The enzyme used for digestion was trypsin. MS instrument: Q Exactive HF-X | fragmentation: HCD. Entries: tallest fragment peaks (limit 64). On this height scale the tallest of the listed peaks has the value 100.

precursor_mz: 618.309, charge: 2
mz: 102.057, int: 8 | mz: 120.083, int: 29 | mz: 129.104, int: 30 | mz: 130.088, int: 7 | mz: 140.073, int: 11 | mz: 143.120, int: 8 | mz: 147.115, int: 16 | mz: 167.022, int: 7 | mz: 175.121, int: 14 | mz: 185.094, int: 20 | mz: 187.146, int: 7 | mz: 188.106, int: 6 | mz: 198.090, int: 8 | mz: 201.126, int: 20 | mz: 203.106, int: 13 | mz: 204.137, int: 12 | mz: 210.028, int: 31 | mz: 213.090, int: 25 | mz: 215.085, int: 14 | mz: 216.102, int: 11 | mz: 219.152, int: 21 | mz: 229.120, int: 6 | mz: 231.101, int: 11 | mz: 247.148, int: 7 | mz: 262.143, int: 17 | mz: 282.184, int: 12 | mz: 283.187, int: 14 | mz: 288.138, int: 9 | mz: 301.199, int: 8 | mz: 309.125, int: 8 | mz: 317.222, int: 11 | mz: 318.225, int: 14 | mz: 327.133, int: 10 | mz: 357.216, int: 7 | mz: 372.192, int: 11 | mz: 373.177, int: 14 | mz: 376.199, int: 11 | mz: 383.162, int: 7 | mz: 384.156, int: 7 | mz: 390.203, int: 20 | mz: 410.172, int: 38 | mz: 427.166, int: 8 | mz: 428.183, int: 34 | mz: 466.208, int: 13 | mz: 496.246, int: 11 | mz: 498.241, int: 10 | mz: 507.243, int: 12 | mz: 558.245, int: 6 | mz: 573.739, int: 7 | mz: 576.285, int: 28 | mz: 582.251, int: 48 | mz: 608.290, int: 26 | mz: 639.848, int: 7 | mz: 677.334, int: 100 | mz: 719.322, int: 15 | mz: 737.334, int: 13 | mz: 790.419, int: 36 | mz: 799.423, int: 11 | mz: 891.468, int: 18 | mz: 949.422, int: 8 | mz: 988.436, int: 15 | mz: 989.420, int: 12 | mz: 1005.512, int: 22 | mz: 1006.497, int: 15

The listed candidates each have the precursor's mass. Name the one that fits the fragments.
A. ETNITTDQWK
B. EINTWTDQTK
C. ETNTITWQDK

Selected: C, ETNTITWQDK. Matching the b and y ions to the spectrum gives 6 for A, 2 for B and 9 for C.

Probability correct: 99%
Fragment annotation:
- 147.115: y1
- 262.143: y2
- 390.203: y3
- 576.285: y4
- 677.334: y5
- 790.419: y6
- 891.468: y7
- 1005.512: y8
- 231.101: b2
- 129.104: y1-H2O
- 130.088: y1-NH3
- 372.192: y3-H2O
- 373.177: y3-NH3
- 213.090: b2-H2O
- 327.133: b3-H2O
- 428.183: b4-H2O
- 102.057: a1
- 203.106: a2